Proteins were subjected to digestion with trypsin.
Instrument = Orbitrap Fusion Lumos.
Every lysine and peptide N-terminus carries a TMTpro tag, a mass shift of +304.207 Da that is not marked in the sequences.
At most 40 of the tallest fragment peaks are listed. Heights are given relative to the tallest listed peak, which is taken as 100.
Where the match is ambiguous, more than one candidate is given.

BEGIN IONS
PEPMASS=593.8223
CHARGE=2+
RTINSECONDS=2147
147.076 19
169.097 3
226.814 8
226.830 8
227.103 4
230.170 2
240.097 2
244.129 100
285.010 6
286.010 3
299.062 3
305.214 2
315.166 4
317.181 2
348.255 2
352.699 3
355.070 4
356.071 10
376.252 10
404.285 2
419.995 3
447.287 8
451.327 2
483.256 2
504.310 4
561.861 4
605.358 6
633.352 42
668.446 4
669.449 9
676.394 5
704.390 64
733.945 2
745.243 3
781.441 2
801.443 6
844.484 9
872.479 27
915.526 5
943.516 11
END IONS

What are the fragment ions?
y1 147.076 | int. AP 169.097 | y2-NH3 227.103 | y2 244.129 | whole tag 305.214 | y3 315.166 | a1 348.255 | b1 376.252 | b2 447.287 | y5 483.256 | b3 504.310 | a4 605.358 | b4 633.352 | a5 676.394 | b5 704.390 | b6 801.443 | a7 844.484 | b7 872.479 | a8 915.526 | b8 943.516

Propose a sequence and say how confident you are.
AAGEAPAAPQ (confidence 99%)

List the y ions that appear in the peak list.
y1, y2, y3 and y5.